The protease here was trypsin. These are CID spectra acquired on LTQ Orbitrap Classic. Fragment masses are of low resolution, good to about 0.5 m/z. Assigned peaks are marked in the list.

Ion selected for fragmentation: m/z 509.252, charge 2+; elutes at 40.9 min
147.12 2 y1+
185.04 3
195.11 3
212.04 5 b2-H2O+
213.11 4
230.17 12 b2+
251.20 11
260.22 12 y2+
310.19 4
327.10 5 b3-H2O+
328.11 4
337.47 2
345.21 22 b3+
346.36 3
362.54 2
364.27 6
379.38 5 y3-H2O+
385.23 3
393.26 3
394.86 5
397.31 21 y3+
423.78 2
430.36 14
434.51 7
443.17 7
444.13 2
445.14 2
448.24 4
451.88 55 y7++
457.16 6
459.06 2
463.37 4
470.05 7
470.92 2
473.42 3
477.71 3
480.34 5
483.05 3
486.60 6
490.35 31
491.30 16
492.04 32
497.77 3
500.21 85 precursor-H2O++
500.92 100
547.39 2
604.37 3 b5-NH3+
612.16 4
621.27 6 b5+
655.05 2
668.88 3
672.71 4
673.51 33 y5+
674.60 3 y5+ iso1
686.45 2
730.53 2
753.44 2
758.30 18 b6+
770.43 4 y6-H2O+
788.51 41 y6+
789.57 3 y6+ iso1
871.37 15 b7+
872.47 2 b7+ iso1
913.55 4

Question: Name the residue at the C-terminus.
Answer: It is lysine (K).

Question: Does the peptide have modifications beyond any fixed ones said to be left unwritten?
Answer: None.

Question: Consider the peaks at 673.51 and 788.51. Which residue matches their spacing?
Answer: Gap: 115.00 | Match: aspartate (D) | Residue mass: 115.03

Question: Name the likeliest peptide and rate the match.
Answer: DNDYLHLK
Certainty: 0.99

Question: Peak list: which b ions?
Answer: b2, b3, b5, b6 and b7.

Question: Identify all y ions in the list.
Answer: y1, y2, y3, y5, y6 and y7.

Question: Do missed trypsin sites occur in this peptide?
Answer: No.